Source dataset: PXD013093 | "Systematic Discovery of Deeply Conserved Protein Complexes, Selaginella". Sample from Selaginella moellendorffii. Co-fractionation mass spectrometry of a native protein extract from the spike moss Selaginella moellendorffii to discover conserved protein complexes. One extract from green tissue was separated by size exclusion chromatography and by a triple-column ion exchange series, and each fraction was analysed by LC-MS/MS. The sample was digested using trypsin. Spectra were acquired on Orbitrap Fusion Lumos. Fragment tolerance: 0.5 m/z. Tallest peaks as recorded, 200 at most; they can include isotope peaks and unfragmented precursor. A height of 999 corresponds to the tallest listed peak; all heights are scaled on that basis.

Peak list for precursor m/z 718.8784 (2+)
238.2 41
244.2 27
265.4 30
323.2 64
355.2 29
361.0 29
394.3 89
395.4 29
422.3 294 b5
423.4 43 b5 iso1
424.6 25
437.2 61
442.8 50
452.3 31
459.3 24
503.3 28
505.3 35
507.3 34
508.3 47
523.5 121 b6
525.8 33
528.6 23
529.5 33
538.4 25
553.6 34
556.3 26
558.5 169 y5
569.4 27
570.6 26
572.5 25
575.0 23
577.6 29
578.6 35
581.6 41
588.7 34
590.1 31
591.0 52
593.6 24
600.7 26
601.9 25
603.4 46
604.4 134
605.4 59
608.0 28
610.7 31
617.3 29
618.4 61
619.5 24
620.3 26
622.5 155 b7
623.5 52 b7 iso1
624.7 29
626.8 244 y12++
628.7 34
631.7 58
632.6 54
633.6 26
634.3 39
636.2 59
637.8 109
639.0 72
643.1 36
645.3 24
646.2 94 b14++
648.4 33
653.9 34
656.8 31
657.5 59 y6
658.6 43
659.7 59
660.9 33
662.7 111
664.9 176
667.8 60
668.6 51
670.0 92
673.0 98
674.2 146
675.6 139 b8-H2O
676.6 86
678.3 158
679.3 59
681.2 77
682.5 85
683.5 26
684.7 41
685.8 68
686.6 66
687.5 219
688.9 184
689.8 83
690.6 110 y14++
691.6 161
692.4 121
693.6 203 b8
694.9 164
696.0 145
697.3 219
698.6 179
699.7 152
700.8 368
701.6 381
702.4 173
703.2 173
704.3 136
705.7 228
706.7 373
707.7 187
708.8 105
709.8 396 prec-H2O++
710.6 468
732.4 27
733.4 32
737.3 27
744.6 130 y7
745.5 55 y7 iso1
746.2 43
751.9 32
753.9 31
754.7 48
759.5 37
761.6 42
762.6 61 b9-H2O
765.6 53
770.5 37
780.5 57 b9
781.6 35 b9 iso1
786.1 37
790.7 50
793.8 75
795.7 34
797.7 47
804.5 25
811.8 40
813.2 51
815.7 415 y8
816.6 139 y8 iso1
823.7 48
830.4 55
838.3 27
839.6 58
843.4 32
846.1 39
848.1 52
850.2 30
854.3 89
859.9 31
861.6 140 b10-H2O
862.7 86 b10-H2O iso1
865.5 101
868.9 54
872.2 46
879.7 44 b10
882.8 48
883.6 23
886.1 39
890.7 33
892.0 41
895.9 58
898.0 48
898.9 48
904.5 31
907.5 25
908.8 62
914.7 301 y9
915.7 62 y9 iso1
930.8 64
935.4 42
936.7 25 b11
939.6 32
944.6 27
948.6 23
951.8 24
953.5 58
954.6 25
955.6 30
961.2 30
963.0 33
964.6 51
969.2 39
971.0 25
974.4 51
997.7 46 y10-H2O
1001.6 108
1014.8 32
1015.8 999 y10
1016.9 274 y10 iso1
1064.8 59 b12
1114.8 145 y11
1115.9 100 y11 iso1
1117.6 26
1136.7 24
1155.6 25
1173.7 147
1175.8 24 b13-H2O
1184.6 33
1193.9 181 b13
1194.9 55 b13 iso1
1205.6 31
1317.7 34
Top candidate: GGAHVTVASVGQEPK
Reliability: 0.99
Elemental formula: C61H101N19O21
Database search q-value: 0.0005
Protein match: DJ-1/PfpI domain-containing protein (SELMODRAFT_227351, D8QW13)
Position in protein: 76-90
Species: Selaginella moellendorffii